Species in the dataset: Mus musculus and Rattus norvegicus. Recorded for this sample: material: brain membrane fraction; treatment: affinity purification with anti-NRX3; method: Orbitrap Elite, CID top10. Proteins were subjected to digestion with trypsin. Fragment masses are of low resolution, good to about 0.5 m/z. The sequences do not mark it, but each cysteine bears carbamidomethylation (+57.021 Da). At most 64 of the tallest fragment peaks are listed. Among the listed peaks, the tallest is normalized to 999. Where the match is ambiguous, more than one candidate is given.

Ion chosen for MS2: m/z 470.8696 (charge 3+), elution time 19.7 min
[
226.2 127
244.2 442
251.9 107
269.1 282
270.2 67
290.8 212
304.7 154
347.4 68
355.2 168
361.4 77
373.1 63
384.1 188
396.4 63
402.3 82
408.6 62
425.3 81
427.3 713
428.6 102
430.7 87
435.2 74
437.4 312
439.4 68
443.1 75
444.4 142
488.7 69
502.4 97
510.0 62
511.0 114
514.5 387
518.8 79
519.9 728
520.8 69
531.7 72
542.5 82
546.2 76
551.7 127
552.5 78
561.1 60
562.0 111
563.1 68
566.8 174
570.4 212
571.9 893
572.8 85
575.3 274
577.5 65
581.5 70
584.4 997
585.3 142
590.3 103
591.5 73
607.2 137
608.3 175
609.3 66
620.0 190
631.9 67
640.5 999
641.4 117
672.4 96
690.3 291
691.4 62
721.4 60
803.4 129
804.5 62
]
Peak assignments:
* 226.2 = y2-H2O
* 244.2 = y2
* 269.1 = b2
* 304.7 = b5²⁺
* 355.2 = y3-H2O
* 361.4 = b6²⁺
* 373.1 = y3
* 384.1 = b3
* 402.3 = y7²⁺
* 427.3 = y11³⁺
* 443.1 = a4
* 511.0 = b9-H2O²⁺
* 514.5 = y9²⁺
* 519.9 = b9²⁺
* 571.9 = y10²⁺
* 575.3 = y5 or b10-H2O²⁺
* 584.4 = b10²⁺
* 590.3 = b5-H2O
* 608.3 = b5
* 609.3 = b5 isotope
* 640.5 = y11²⁺
* 690.3 = y6
* 691.4 = y6 isotope
* 721.4 = b6
* 803.4 = y7
* 804.5 = y7 isotope
Peptide candidates:
  MHDSHLS[+27.9949]SDEPK (prob. 75%)
  MHDSHLSS[+27.9949]DEPK (prob. 15%)
Species: Mus musculus